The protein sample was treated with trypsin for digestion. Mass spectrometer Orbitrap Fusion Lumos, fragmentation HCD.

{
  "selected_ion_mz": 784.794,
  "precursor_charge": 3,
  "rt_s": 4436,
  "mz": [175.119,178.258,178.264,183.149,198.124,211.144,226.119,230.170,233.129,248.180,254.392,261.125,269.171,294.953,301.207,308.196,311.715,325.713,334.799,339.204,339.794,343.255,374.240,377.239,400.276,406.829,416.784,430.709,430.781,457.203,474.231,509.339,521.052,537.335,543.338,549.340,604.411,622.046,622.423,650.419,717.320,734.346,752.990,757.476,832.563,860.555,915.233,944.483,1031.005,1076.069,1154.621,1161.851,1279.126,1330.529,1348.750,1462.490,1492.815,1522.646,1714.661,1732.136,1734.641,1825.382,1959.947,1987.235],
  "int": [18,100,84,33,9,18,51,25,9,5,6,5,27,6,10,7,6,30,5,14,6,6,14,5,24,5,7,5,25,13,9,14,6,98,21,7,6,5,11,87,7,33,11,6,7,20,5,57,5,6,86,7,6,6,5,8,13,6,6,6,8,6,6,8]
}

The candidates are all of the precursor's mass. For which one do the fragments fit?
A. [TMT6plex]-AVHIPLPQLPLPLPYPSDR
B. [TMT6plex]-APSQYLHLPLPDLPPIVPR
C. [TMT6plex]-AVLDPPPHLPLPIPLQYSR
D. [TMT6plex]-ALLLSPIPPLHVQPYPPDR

Pick A, [TMT6plex]-AVHIPLPQLPLPLPYPSDR. The b and y ions that match come to 16 for A, 2 for B, 3 for C and 2 for D.

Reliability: near certain, 99%
Peak identities: y1 +R (175.119) | y4 +PSD (474.231) | y6 +PY (734.346) | y8 +PL (944.483) | y10 +PL (1154.621) | y13 +PQL (1492.815) | b1 +[TMT6plex]-A (301.207) | b2 +V (400.276) | b3 +H (537.335) | b3^2+ (269.171) | b4 +I (650.419) | b4^2+ (325.713) | b5^2+ +P (374.240) | b6 +L (860.555) | b6^2+ (430.781) | b8^2+ +PQ (543.338) | y4-NH3 (457.203) | y6-NH3 (717.320) | a3 (509.339) | a4 (622.423) | a6 (832.563) | int(IP-CO) (183.149) | int(PQ-CO) (198.124) | int(IP) (211.144) | int(PQ) (226.119) | int(PY-CO) (233.129) | int(PY) (261.125) | int(PLP) (308.196) | int(LPQ) (339.204) | int(PLPQL) (549.340) | tag ion (230.170)